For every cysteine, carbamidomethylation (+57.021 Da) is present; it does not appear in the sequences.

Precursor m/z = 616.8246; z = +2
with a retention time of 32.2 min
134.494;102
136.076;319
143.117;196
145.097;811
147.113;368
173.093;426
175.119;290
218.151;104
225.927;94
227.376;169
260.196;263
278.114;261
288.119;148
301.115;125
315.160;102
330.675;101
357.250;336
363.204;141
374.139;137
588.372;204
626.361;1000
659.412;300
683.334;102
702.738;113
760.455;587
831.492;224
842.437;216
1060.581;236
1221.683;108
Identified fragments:
  147.11 y_1
  260.20 y_2
  588.37 y_5
  659.41 y_6
  760.46 y_7
  831.49 y_8
  1060.58 y_10
  173.09 b_2
  288.12 b_3
  145.10 a_2
  301.12 internal ADN
ID: TADNATATNLLK (prob. 0.99)
Molecular formula: C51H89N15O20 | Calculated mass: 1231.6408 Da | Error: -5.0 ppm | Backbone bonds with an ion: 8 of 11 | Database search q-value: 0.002 | Protein: DnaJ homolog subfamily C member 13 (DNAJC13, O75165) | Taxon: Homo sapiens | Observed mass: 1231.635 Da | Termini: one end was not made by the enzyme

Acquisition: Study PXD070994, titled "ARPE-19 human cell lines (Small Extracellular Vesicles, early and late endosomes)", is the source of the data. Source species: Homo sapiens. Conditions of this sample: strain: ARPE-19; material: late endosomes; genotype: wild type. Proteins were subjected to digestion with trypsin. Measurements were performed with Q Exactive HF as the instrument.